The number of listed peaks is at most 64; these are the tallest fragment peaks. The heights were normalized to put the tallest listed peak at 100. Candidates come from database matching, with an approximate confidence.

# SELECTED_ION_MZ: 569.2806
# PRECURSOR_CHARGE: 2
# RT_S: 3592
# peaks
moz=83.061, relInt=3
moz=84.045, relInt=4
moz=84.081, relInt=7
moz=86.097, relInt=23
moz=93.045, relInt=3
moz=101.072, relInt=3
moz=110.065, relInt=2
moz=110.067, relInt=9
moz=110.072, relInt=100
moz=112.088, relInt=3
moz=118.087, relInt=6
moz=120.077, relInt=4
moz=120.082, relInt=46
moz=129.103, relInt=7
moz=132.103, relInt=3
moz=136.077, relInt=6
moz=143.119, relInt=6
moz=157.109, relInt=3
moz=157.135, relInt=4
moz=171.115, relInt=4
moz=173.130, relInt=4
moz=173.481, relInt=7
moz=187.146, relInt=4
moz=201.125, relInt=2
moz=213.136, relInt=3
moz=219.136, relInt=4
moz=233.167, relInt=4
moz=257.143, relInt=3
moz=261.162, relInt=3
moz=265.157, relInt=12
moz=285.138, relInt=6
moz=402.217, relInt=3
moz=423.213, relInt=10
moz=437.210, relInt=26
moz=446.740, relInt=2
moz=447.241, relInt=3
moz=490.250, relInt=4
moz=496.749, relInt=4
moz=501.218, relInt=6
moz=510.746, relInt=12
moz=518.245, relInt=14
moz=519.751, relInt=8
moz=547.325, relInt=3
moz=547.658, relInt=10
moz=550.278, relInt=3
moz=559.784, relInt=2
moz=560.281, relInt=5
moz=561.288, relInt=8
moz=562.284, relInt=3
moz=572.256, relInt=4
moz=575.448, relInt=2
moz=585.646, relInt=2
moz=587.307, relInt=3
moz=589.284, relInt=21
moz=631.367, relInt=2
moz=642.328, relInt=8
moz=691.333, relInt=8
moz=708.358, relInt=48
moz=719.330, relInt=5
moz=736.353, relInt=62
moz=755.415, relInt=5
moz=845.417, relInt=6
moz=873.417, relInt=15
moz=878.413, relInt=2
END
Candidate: RTMEAFHFV 99%
Modified residues: none | Elemental formula: C52H76N14O13S | Calculated mass: 1136.5437 Da | Error: +2.6 ppm | Cleavages seen: 5 of 8 | Precursor neutral mass: 1136.547 Da
Peak labels: {"Imm-H": 110.07, "b6": 736.35, "a6": 708.36, "Imm-F": 120.08, "b7^2+": 437.21, "b5": 589.28, "b7": 873.42, "b4": 518.25, "y2": 265.16, "b8^2+": 510.75, "a5": 561.29, "a7": 845.42, "b4-NH3": 501.22, "y1": 118.09, "int. FH": 285.14, "prec-H2O^2+": 560.28, "b6-NH3": 719.33, "Imm-E-H2O": 84.05, "a4": 490.25, "b5-NH3": 572.26, "int. FH-CO": 257.14, "Imm-R-NH3": 112.09, "y3": 402.22}

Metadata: The analysed material came from Homo sapiens. The peptides under study were measured in the absence of a protease digestion step. Setup: Orbitrap Fusion, HCD.